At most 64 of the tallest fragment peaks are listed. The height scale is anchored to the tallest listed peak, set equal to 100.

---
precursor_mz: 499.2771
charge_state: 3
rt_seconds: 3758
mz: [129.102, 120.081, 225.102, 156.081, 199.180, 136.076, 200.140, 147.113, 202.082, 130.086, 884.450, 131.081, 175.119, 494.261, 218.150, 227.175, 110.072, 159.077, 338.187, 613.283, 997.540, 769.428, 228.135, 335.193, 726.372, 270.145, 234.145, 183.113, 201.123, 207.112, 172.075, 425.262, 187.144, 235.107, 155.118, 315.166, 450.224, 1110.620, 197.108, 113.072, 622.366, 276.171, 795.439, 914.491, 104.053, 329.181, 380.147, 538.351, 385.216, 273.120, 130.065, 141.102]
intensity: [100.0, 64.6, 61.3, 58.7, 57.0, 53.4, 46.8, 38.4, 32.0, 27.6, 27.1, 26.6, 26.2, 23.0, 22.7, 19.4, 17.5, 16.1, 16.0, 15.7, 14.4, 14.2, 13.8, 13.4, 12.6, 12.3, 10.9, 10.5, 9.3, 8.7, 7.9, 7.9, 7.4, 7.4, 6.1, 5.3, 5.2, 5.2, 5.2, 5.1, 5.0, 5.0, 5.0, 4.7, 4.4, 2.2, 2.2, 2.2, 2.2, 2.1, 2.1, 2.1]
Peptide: ASNILIDFKFEAK, firm, 99%
Modified residues: none; Molecular formula: C70H110N16O20; Calculated monoisotopic mass: 1494.8082 Da; Bond coverage: 9 of 12; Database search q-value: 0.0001; Measured neutral mass: 1494.809 Da; Stretches of unproven order: A1-S2, F8-K9, F10-E11
Fragment assignments: {"120.081": "immonium F", "129.102": "y1-H2O+", "130.086": "y1-NH3+", "131.081": "a2+", "147.113": "y1+", "159.077": "b2+", "200.140": "y2-H2O+", "201.123": "y2-NH3+", "218.150": "y2+", "273.120": "b3+", "315.166": "int(SNI)", "329.181": "y3-H2O+", "385.216": "y6++", "494.261": "y4+", "769.428": "y6+", "884.450": "y7+", "997.540": "y8+", "1110.620": "y9+"}

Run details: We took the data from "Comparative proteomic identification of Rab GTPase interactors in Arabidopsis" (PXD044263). Species sampled: Arabidopsis thaliana. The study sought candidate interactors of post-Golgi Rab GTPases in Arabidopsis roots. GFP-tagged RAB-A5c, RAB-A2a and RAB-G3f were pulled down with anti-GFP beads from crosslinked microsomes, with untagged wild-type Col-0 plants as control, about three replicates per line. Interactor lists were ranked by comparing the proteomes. Sample conditions: strain: Col-0; material: roots; treatment: naphthyl acetic acid; dose: 5 µM; time: 3 days after treatment (17 days growth); medium: 0.3x Murashige and Skoog, 1% sucrose, liquid; extract: anti-GFP co-immunoprecipitation of crosslinked microsomes. The proteins had been digested by trypsin. Measured on Q Exactive.